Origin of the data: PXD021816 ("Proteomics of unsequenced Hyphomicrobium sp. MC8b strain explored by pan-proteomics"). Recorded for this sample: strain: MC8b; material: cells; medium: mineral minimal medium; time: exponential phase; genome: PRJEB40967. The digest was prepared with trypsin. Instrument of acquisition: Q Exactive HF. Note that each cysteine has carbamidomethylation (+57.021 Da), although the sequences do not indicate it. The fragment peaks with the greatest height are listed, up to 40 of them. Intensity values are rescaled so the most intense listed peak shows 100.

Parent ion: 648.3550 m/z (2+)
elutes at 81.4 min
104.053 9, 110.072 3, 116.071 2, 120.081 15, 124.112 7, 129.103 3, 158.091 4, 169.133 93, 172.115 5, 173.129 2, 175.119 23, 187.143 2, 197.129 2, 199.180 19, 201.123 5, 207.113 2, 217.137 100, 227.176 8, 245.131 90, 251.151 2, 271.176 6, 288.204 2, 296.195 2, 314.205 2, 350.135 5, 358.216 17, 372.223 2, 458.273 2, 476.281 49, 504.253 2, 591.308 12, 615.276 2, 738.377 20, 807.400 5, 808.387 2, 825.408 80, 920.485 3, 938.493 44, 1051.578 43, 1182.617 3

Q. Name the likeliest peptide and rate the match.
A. LMLLSFDSTLR
Reliability: confident, 99%

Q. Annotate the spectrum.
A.
104.053,M immonium
120.081,F immonium
158.091,y1-NH3
173.129,int(LS-CO)
175.119,y1
199.180,int(LL-CO)
201.123,int(LS)
217.137,a2
227.176,int(LL)
245.131,b2
271.176,y2-NH3
288.204,y2
296.195,int(LLS-H2O)
314.205,int(LLS)
350.135,int(SFD)
358.216,b3
372.223,y3-NH3
458.273,y4-H2O
476.281,y4
591.308,y5
738.377,y6
807.400,y7-H2O
808.387,y7-NH3
825.408,y7
920.485,y8-H2O
938.493,y8
1051.578,y9
1182.617,y10

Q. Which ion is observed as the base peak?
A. m/z 217.137 is identified as a2, representing the first 2 residues (LM), charge 1+, minus CO.